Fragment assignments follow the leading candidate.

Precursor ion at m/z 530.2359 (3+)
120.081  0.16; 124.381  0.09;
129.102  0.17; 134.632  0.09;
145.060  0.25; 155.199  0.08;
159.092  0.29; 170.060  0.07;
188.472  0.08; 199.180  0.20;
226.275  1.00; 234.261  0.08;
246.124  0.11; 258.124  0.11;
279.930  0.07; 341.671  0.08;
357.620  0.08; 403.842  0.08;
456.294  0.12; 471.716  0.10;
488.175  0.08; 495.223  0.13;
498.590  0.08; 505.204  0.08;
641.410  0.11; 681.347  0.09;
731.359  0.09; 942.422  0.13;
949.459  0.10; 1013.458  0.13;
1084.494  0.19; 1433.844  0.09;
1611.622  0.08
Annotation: 120.081 is imm F | 129.102 is y1-H2O | 145.060 is b2 | 159.092 is imm W | 471.716 is y7++ | 505.204 is b5 | 731.359 is y6-CH4SO | 942.422 is y7 | 949.459 is y8-CH4SO | 1013.458 is y8 | 1084.494 is y9
Top hit: SGSSWAAFDKM[+15.9949]EEK
Posterior probability: 0.90
Modifications: oxidation on M11
Formula: C68H101N17O25S
Mass error: -1.0 ppm
Cleavages seen: 4 of 13
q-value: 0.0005
Protein match: Uncharacterized protein (CHLRE_11g468050v5, A0A2K3D836)
Location: 286-299
Protein's organism: Chlamydomonas reinhardtii
Neutral mass: 1587.686 Da
Order taken from the database: S1-G2, S3-W5, F8-K14

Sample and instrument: Organisms in this study: Synechocystis sp. PCC 6803 and Chlamydomonas reinhardtii. Conditions of this sample: extract: co-immunoprecipitation eluate, in-gel trypsin digest. Proteins were proteolysed with trypsin. MS2 fragmentation method: HCD.